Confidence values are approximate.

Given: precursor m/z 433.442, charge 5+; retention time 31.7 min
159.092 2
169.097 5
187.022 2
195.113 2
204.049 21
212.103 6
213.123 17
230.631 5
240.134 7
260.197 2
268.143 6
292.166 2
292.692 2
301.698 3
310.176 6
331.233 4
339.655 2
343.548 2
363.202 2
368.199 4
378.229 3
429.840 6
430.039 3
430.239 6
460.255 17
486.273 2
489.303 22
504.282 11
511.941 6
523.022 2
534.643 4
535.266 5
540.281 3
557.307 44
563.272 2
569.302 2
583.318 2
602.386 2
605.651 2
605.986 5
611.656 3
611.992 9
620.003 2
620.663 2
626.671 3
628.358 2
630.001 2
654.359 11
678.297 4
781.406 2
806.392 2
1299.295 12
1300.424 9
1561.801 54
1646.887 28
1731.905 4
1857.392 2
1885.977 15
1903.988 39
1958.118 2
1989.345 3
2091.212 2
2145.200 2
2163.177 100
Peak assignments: 159.092: imm W, 240.134: b2, 260.197: y2, 292.692: y6-H2O++, 301.698: y6++, 331.233: y3, 339.655: b5++, 429.840: p-H2O^5, 430.039: p-NH3^5, 430.239: p-NH3^5 M+1, 489.303: y5, 563.272: b4, 602.386: y6, 611.656: b15+++, 678.297: b5, 781.406: b12++, 806.392: b6, 1561.801: b12, 1731.905: b14, 1885.977: b16-H2O, 1903.988: b16, 2163.177: p
Assignment: (-17.03)-QKWHDKQYKKAHLGTALK
Reliability: 0.99
Could also be: nothing close
Bonds covered: 9 of 17; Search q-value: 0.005; Source protein: Small ribosomal subunit protein uS12 (RPS23, P62266); Residues: 20-37; Organism: Homo sapiens

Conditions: Organism of origin: Homo sapiens. The study sought tumor-specific antigens for an anti-leukemia vaccine by deep profiling of MHC class I-presented peptides from primary acute myeloid leukemia samples of 19 patients. Immunopeptidomes were searched against personalized canonical proteomes derived from each patient's RNA sequencing. One patient sample was expanded as a xenograft tumor in immunodeficient mice. Sample details: material: leukemic blasts; clinical group: acute myeloid leukemia; extract: MHC class I peptides. Prep note: protease digestion skipped. MS instrument: Q Exactive HF.